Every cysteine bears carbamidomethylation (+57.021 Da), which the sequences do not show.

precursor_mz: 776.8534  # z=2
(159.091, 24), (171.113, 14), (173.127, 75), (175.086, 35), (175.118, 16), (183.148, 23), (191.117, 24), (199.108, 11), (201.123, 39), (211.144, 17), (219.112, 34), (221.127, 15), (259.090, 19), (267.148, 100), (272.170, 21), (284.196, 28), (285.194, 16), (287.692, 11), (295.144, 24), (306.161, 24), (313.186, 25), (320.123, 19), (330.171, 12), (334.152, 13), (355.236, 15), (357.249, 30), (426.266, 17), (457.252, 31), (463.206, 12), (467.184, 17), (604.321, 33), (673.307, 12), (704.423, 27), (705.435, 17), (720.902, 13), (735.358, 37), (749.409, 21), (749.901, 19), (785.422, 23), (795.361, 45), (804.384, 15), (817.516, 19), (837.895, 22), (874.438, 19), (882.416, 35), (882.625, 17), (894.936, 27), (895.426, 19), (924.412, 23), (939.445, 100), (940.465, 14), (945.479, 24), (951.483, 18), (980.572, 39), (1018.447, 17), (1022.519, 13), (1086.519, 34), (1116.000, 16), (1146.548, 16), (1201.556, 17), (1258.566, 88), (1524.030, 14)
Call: FFGDFGFMFGGAPR (prob. 99%)
Modified residues: none
Error: -3.0 ppm
Intensity explained: 36%
Observed mass: 1551.692 Da
Order taken from the database: G10-A12
Peak assignments:
a2	267.148
y9	939.445
y12	1258.566
y7	735.358
y8	882.416
y10	1086.519
y6	604.321
y5	457.252
b2	295.144
y2	272.170
int. FGD	320.123
y11	1201.556
b4	467.184
y1	175.118
b3-H2O	334.152

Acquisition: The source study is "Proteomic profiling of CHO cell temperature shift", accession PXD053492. organism=Cricetulus griseus. Sample details: strain: CHO-K1 (monoclonal antibody producing); material: cells; medium: SFM-II; treatment: temperature shift to 31 °C. The protease used was trypsin. The instrument in this experiment was Orbitrap Eclipse; ions were fragmented by HCD.